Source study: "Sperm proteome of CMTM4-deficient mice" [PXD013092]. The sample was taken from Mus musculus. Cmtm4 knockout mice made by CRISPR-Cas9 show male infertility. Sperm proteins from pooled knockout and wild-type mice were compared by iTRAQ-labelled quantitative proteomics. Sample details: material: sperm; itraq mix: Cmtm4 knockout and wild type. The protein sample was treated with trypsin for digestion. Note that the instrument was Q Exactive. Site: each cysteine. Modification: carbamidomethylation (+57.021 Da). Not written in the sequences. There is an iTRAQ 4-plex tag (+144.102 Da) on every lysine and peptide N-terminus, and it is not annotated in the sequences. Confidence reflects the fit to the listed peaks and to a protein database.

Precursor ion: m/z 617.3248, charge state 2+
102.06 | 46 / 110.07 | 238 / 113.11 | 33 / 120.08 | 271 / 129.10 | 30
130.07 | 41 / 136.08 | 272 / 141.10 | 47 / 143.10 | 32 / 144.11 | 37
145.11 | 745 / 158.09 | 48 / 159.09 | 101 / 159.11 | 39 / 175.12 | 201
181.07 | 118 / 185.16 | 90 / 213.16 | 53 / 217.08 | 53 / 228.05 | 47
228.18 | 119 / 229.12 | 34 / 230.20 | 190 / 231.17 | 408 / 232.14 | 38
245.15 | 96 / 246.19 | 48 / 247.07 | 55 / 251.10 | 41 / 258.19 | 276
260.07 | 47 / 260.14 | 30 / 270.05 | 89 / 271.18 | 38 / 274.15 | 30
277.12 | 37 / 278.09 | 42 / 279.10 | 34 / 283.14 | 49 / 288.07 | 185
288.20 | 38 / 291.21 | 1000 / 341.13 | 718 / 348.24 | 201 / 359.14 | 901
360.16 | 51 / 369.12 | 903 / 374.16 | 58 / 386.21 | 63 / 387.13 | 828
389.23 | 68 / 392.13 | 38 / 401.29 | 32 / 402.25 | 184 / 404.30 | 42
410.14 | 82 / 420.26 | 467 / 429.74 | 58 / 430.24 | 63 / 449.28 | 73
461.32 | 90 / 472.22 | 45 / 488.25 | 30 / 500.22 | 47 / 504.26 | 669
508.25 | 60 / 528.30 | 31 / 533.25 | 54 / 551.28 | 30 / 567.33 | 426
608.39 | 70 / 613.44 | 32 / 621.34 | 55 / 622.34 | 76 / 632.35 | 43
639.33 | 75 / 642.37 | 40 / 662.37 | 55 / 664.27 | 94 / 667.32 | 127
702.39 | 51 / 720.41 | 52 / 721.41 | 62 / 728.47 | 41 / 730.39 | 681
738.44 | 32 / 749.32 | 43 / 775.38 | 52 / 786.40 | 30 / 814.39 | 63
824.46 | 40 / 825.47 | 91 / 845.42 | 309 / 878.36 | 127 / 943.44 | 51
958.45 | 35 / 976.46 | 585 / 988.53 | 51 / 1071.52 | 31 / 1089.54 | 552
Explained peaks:
291.21: y1
420.26: y2
567.33: y3
730.39: y4
845.42: y5
976.46: y6
258.19: b1
389.23: b2
504.26: b3
667.32: b4
814.39: b5
943.44: b6
402.25: y2-H2O
958.45: y6-H2O
230.20: a1
639.33: a4
786.40: a5
410.14: MDY internal
102.06: Imm-E
120.08: Imm-F
136.08: Imm-Y
145.11: tag ion
ID: IMDYFEK
Confidence in the match: 0.99
Modified residues: only the fixed ones; Elemental formula: C52[13C]6H88N10[15N]2O15S; Share of listed intensity explained: 43%; Bonds covered: 6 of 6; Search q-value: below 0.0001; Protein match: V-type proton ATPase subunit E 2 (Atp6v1e2, Q9D593); Position in protein: 53-59; Precursor neutral mass: 1232.635 Da; Residues the ladder does not order: none